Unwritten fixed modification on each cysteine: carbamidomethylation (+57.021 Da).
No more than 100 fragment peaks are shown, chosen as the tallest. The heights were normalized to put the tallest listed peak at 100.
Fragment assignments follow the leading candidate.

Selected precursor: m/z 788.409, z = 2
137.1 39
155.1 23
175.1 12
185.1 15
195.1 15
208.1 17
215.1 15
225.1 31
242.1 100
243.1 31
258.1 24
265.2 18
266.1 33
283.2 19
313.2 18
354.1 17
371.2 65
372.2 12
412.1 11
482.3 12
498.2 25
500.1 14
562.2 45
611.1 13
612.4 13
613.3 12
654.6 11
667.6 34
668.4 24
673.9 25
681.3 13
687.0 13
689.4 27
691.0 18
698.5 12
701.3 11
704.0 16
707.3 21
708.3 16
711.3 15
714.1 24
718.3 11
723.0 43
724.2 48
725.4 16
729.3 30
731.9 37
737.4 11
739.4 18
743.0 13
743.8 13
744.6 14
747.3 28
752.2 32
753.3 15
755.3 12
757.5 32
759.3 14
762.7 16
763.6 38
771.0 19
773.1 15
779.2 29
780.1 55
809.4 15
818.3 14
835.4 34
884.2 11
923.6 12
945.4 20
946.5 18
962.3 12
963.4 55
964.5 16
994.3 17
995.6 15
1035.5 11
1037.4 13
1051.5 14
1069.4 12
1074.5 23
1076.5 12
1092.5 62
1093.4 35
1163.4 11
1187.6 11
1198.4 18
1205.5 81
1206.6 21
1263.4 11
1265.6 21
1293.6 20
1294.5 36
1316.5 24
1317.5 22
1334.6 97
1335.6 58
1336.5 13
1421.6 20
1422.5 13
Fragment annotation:
b2 242.1
y10 1334.6
y9 1205.5
b3 371.2
y8 1092.5
y10 13C 1335.6
y7 963.4
y1-H2O 137.1
y11++ 731.9
y8 13C 1093.4
y6 835.4
y2-NH3 266.1
b2-NH3 225.1
y1 155.1
a10 1265.6
y5 707.3
y9 13C 1206.6
b11 1421.6
b10 1293.6
y7-H2O 945.4
y2 283.2
y2-H2O 265.2
b3-NH3 354.1
y7 13C 964.5
y6-NH3 818.3
b11 13C 1422.5
b3 13C 372.2
y7++ 482.3
b5 613.3
b8 1035.5
y3 412.1
y9-H2O 1187.6
Match: LQELEQQR[+10.0083]EEQK[+8.0142] 0.99
Mods: a heavy SILAC label on R8 and a heavy SILAC label on K12
Elemental formula: C52[13C]12H108N14[15N]6O25
Theoretical neutral mass: 1574.8019 Da
Source protein: A-kinase anchor protein 17A (AKAP17A, Q02040)
Taxon: Homo sapiens
Measured neutral mass: 1574.803 Da

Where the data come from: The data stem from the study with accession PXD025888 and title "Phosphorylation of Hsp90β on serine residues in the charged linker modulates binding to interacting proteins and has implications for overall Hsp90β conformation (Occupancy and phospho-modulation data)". Organism of origin: Homo sapiens. Instrument: Orbitrap Fusion. Fragment masses are of low resolution, good to about 0.5 m/z.